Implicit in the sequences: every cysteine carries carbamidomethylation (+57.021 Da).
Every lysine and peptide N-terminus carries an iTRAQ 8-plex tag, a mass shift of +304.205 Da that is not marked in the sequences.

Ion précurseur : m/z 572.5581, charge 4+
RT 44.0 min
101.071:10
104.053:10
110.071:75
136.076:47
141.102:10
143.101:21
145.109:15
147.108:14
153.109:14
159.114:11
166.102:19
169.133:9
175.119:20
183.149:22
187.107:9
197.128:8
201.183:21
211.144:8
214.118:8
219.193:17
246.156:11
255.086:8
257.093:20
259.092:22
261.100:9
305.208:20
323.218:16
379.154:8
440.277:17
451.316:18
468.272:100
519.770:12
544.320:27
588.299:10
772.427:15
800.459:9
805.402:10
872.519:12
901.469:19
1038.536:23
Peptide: YPLSVFTHHELDAQVAR (firm)
Mods: only the fixed ones; Error: -1.3 ppm; Matched intensity: 59%; Residues whose order the peaks leave open: P2-L3, S4-T7, L11-D12, A13-V15
Assignments: b(1) at 468.272 | imm. H at 110.071 | imm. Y at 136.076 | y(5) at 544.320 | y(9) at 1038.536 | internal PL-28 at 183.149 | y(1) at 175.119 | y(8) at 901.469 | a(1) at 440.277 | y(7) at 772.427 | y(9)^2 at 519.770 | internal SV-28 at 159.114 | y(2) at 246.156 | imm. Q at 101.071 | y(14)^2 at 805.402 | y(10)^2 at 588.299 | internal SV at 187.107 | internal PL at 211.144

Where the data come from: Proteolytic enzyme: trypsin. Tandem mass spectra were obtained on Q Exactive.